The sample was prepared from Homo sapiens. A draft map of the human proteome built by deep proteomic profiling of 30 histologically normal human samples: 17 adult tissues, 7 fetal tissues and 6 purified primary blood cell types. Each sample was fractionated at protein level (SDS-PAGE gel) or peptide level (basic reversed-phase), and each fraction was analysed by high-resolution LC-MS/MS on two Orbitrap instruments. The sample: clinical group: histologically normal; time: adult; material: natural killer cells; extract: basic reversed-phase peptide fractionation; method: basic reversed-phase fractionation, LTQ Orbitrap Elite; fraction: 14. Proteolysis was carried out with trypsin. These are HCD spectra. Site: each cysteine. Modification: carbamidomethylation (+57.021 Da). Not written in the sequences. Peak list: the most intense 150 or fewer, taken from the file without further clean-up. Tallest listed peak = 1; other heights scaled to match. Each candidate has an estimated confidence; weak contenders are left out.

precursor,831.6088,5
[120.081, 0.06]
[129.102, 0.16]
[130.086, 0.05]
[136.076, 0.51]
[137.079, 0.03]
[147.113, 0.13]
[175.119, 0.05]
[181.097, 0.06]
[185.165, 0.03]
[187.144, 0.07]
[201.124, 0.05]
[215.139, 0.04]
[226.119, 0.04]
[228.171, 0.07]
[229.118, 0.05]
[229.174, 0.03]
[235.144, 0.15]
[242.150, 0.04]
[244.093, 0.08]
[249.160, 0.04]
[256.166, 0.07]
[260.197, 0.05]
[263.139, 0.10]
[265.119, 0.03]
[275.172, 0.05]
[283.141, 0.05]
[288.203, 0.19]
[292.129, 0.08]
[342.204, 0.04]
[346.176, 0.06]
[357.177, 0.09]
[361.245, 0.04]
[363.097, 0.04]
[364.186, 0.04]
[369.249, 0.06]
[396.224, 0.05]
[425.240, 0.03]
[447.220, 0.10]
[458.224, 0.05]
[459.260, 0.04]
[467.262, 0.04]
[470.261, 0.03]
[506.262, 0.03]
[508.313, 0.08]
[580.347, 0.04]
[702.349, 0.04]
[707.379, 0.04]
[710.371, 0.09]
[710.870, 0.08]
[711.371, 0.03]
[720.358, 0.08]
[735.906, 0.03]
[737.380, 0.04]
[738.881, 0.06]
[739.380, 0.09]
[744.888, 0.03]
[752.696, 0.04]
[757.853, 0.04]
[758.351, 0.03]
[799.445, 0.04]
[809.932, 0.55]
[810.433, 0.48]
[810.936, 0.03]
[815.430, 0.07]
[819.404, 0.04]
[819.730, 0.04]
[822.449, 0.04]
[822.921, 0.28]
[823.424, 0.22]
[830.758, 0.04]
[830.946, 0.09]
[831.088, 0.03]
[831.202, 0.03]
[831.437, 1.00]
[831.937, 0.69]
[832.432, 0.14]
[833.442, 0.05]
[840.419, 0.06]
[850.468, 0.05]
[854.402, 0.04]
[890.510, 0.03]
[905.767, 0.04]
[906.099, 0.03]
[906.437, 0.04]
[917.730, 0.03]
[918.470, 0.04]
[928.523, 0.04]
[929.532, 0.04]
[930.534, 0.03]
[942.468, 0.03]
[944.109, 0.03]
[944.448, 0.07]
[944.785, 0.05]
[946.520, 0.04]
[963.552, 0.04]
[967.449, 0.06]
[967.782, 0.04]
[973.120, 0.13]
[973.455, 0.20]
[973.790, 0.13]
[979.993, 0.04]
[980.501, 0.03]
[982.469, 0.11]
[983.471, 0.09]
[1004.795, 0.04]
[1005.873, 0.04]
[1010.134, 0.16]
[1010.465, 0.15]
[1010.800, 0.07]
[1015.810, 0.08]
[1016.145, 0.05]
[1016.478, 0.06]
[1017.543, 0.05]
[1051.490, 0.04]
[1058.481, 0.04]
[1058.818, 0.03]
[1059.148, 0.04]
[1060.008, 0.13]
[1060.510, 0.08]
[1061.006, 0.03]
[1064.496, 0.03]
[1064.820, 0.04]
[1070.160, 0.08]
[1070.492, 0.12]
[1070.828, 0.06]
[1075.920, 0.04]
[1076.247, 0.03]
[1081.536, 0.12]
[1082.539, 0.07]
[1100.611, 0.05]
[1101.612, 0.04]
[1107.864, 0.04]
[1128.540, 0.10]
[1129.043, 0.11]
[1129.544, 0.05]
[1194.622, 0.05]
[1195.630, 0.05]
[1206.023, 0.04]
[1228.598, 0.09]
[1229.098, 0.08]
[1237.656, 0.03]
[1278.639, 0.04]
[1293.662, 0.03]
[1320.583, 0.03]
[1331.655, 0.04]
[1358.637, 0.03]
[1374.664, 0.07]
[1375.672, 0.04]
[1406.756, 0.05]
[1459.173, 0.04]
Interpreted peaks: 120.08 immonium F; 129.10 y1-H2O; 130.09 y1-NH3; 136.08 immonium Y; 137.08 immonium Y 13C; 147.11 y1; 235.14 a2; 260.20 y2; 263.14 b2; 342.20 internal-DLL; 346.18 b3-H2O; 357.18 internal-LQD; 361.25 y3; 363.10 internal-SDC; 364.19 b3; 458.22 internal-TLQD; 459.26 b4-H2O; 470.26 internal-LQDL; 506.26 internal-YTLQ; 508.31 y4; 702.35 b6-H2O; 720.36 b6; 737.38 y6; 744.89 y12++; 752.70 y18+++; 815.43 b7-H2O; 819.40 y20+++; 850.47 y7; 905.77 y22+++; 906.10 y22+++ 13C; 906.44 y22+++ 13C2; 928.52 b8-H2O; 929.53 b8-H2O 13C; 930.53 b8-H2O 13C2; 944.11 y23+++; 944.45 y23+++ 13C; 944.79 y23+++ 13C2; 946.52 b8; 963.55 y8; 973.12 b24+++; 973.46 b24+++ 13C; 973.79 b24+++ 13C2; 979.99 y16++; 980.50 y16++ 13C; 1015.81 y25+++; 1016.15 y25+++ 13C; 1016.48 y25+++ 13C2; 1051.49 y17-NH3++; 1060.01 y17++; 1060.51 y17++ 13C; 1061.01 y17++ 13C2; 1064.50 b26+++; 1070.16 y26+++; 1070.49 y26+++ 13C; 1070.83 y26+++ 13C2; 1100.61 y9; 1101.61 y9 13C; 1107.86 y27+++; 1128.54 y18++; 1129.04 y18++ 13C; 1129.54 y18++ 13C2; 1228.60 y20++; 1229.10 y20++ 13C; 1237.66 b10; 1459.17 b24++
Peptide call: VYTLQDLLYQSDCVSLHCNLNEHNHHLINDFTIK - 0.99
Formula: C182H277N51O57S2; Monoisotopic mass: 4152.9786 Da; Precursor error: +7.0 ppm; Explained intensity: 38%; Backbone bonds with an ion: 23 of 33; Source protein: C-terminal-binding protein 2 (CTBP2, P56545); Position in protein: 226-259; Protein's organism: Homo sapiens